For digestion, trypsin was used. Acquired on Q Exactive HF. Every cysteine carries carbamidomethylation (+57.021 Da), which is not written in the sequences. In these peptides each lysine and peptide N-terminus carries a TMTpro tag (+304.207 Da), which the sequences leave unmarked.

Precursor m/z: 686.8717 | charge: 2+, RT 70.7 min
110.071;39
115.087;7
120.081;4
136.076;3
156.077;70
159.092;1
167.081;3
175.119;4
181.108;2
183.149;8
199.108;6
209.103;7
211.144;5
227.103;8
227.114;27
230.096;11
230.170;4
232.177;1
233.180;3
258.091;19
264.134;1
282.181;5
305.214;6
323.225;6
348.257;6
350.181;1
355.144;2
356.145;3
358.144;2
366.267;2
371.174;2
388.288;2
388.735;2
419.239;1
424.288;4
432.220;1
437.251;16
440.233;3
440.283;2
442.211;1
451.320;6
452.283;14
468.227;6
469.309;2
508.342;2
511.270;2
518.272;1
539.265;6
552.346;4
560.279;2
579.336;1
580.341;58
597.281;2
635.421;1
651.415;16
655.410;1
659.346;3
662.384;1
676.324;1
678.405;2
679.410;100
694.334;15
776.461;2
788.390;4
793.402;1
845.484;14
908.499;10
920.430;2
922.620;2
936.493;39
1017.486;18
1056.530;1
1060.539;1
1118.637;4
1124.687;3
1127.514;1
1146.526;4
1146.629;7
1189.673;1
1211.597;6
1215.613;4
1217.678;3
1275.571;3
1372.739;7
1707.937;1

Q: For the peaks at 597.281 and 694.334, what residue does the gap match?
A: gap=97.053; residue=proline (P); residue mass=97.053

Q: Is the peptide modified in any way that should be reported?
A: No modifications to list.

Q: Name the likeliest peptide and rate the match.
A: FQVPCPLAH
Certainty: very high, 99%

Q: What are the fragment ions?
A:
- 679.410: b3+
- 156.077: y1+
- 580.341: b2+
- 936.493: b5+
- 110.071: H immonium
- 227.114: y2+
- 258.091: internal PC
- 651.415: a3+
- 437.251: y4+
- 694.334: y6+
- 452.283: b1+
- 230.096: internal PC-CO
- 908.499: a5+
- 183.149: internal PL-CO
- 1146.629: b7+
- 1372.739: parent+
- 209.103: y2-H2O+
- 305.214: tag ion
- 468.227: internal PCPL
- 539.265: internal PCPLA
- 211.144: internal PL
- 282.181: internal PLA
- 120.081: F immonium
- 552.346: a2+
- 1118.637: a7+
- 424.288: a1+
- 1217.678: b8+
- 597.281: y5+
- 355.144: internal PCP
- 776.461: b4+
- 371.174: internal CPL
- 793.402: y7+
- 419.239: y4-H2O+
- 442.211: internal CPLA
- 662.384: b3-NH3+
- 1189.673: a8+

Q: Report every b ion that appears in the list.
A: b1, b2, b3, b4, b5, b7 and b8.

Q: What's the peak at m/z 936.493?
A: m/z 936.493: b5+, the first 5 residues (FQVPC), charge 1+.

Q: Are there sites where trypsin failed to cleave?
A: No missed sites.